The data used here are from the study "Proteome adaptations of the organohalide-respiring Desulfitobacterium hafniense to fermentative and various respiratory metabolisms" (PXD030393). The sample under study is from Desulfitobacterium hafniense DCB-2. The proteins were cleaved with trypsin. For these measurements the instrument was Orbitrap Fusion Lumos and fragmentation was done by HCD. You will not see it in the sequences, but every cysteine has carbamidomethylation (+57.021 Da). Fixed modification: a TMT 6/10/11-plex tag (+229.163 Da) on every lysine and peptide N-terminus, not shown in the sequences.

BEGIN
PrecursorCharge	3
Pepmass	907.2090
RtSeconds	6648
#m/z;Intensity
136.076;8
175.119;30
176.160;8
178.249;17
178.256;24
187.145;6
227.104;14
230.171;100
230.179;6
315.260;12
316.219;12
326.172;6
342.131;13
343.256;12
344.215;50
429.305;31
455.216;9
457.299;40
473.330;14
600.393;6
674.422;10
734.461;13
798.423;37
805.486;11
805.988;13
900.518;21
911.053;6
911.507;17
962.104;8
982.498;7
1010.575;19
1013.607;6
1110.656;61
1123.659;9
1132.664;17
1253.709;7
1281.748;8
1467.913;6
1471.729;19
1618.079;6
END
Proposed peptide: NLPEDLVLEKPLPEVSVTIR (very high)
Calculated monoisotopic mass: 2718.5937 Da | Precursor error: +4.2 ppm | Intensity explained: 74% | Cleavages seen: 12 of 19 | Species: Desulfitobacterium hafniense | Order not fixed by the main ion series: P3-D5, P13-E14, V15-I19
Peak identities:
  175.119 y1
  227.104 internal PE
  230.171 intact tag
  316.219 a1
  326.172 internal PEV
  342.131 internal PED
  344.215 b1
  429.305 a2
  455.216 internal LPED
  457.299 b2
  600.393 internal LEK
  674.422 y6
  734.461 y11(2+)
  798.423 b5
  805.486 b10(2+)
  805.988 b10(2+)+i
  900.518 y8
  911.507 b6
  1010.575 b7
  1013.607 y9
  1110.656 y10
  1123.659 b8
  1467.913 y11